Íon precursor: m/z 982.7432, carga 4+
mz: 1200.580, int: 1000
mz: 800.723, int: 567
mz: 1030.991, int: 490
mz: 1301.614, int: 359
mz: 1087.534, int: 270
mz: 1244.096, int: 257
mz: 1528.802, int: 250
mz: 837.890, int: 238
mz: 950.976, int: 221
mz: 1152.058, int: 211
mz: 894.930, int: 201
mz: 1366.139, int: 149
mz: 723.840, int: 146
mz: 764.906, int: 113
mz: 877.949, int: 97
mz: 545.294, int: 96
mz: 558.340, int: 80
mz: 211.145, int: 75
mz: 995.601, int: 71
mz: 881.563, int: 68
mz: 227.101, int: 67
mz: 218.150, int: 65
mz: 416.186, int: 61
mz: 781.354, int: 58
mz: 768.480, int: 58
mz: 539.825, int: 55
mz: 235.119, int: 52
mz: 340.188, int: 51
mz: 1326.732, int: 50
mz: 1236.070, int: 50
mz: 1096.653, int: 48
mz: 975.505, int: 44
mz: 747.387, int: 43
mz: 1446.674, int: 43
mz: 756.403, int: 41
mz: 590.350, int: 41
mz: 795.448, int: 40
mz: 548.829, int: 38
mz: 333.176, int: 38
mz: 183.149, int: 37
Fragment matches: 218.150 y2; 333.176 y3; 1446.674 y13; 723.840 y13^2; 781.354 y14^2; 837.890 y15^2; 950.976 y17^2; 1030.991 y18^2; 1087.534 y19^2; 1152.058 y20^2; 1200.580 y21^2; 800.723 y21^3; 1244.096 y22^2; 1301.614 y23^2; 1366.139 y24^2; 211.145 b2; 558.340 b5; 768.480 b7; 881.563 b8; 995.601 b9; 1096.653 b10; 548.829 b10^2; 1326.732 b12; 1528.802 b14; 764.906 b14^2; 877.949 b16^2; 539.825 b10-H2O^2; 590.350 b11-H2O^2; 756.403 b14-NH3^2; 183.149 a2; 227.101 internal PE; 235.119 internal PH; 340.188 internal PEL
Proposed peptide: IPLPHPLINTTEDSPELC(+57.02)LIIDDRPESGLTEEDAK (confidence 0.99)
Chemical formula: C170H275N43O61S | Precursor error: -0.6 ppm | Observed mass: 3926.944 Da | Order not fixed by the main ion series: I1-P2, L3-H5, P6-L7, D23-E32, A34-K35

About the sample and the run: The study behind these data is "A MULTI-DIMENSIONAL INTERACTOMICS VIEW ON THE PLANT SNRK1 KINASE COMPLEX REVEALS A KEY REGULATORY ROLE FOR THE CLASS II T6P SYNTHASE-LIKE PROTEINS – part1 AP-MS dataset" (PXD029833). The sample derives from Arabidopsis thaliana. Protein digestion was performed with trypsin.